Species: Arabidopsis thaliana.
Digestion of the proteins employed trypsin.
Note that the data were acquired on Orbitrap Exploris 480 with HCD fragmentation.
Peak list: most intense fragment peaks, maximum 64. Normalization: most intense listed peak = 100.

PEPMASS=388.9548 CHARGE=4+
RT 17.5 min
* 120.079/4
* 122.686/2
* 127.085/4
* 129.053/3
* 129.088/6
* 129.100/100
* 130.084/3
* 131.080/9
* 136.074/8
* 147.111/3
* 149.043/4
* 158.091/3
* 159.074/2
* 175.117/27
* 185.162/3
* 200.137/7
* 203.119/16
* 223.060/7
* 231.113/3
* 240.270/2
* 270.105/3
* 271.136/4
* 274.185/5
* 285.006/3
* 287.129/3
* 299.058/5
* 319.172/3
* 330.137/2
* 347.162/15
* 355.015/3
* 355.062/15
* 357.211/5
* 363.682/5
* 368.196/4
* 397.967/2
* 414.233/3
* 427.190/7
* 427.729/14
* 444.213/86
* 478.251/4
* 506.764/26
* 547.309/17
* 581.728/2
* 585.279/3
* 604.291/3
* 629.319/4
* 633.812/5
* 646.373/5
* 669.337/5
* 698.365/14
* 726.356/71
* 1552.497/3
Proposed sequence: SAKPGGRPFGGPPGDR
Est. probability: 90%
Mods: none
Molecular formula: C67H105N23O20
Theoretical neutral mass: 1551.7906 Da
Precursor mass error: -0.3 ppm
Bonds covered: 7 of 15
Interpreted peaks:
* 120.079/4 "imm. F"
* 122.686/2 "none"
* 127.085/4 "none"
* 129.053/3 "none"
* 129.088/6 "none"
* 129.100/100 "none"
* 130.084/3 "none"
* 131.080/9 "a2"
* 136.074/8 "none"
* 147.111/3 "none"
* 149.043/4 "none"
* 158.091/3 "y1-NH3"
* 159.074/2 "b2"
* 175.117/27 "y1"
* 185.162/3 "none"
* 200.137/7 "none"
* 203.119/16 "none"
* 223.060/7 "none"
* 231.113/3 "none"
* 240.270/2 "none"
* 270.105/3 "internal PGD"
* 271.136/4 "y5++"
* 274.185/5 "none"
* 285.006/3 "none"
* 287.129/3 "none"
* 299.058/5 "none"
* 319.172/3 "b10+++"
* 330.137/2 "y3-NH3"
* 347.162/15 "y3"
* 355.015/3 "none"
* 355.062/15 "none"
* 357.211/5 "none"
* 363.682/5 "none"
* 368.196/4 "none"
* 397.967/2 "none"
* 414.233/3 "none"
* 427.190/7 "y4-NH3"
* 427.729/14 "none"
* 444.213/86 "y4"
* 478.251/4 "b10++"
* 506.764/26 "b11++"
* 547.309/17 "none"
* 581.728/2 "none"
* 585.279/3 "none"
* 604.291/3 "none"
* 629.319/4 "none"
* 633.812/5 "y13++"
* 646.373/5 "none"
* 669.337/5 "none"
* 698.365/14 "none"
* 726.356/71 "none"
* 1552.497/3 "none"